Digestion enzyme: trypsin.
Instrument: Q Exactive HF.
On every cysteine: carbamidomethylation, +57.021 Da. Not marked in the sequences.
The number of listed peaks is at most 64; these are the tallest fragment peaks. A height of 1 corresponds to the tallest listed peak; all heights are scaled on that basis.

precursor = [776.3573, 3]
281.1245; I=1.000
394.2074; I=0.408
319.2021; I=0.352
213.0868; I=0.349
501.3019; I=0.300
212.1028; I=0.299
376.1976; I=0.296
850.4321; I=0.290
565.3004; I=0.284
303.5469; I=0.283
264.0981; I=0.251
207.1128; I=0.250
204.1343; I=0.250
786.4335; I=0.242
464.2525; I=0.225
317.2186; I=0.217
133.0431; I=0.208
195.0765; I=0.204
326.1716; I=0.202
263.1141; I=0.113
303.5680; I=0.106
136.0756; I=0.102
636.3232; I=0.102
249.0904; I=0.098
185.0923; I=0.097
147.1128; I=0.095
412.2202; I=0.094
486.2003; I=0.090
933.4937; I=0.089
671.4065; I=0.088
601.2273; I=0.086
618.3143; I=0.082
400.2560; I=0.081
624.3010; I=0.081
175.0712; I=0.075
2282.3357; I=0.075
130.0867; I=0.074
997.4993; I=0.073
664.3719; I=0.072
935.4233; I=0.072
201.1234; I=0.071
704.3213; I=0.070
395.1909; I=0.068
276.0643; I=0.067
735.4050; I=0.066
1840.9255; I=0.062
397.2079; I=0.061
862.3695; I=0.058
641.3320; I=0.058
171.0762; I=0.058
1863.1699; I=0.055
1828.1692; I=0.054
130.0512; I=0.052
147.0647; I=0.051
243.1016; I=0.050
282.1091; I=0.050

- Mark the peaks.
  [(147.1128, "y1 +K"), (204.1343, "y2 +G"), (317.2186, "y3 +L"), (464.2525, "y4 +M(ox)"), (565.3004, "y5 +T"), (664.3719, "y6 +V"), (735.4050, "y7 +A"), (850.4321, "y8 +D"), (997.4993, "y9 +F"), (212.1028, "b2 +NP"), (412.2202, "b4 +SI"), (624.3010, "b6 +PD"), (130.0867, "y1-17"), (400.2560, "y4-64"), (501.3019, "y5-64"), (671.4065, "y7-64"), (786.4335, "y8-64"), (195.0765, "b2-17"), (281.1245, "b3-18"), (282.1091, "b3-17"), (394.2074, "b4-18"), (395.1909, "b4-17"), (175.0712, "internal SS"), (185.0923, "internal PS"), (201.1234, "internal SI"), (213.0868, "internal PD"), (249.0904, "internal TM(ox)"), (276.0643, "internal CD"), (326.1716, "internal IPD"), (486.2003, "internal PDLC"), (601.2273, "internal PDLCD"), (133.0431, "imm C(cam)")]

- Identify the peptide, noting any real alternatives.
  {"NPSIPDLCDSGSSFDAVTM(ox)LGK": 0.99}

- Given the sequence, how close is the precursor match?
  The theoretical m/z is 776.3558, which gives an error of +1.9 ppm.

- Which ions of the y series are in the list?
  y1, y2, y3, y4, y5, y6, y7, y8 and y9.

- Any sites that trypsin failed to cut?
  None were missed.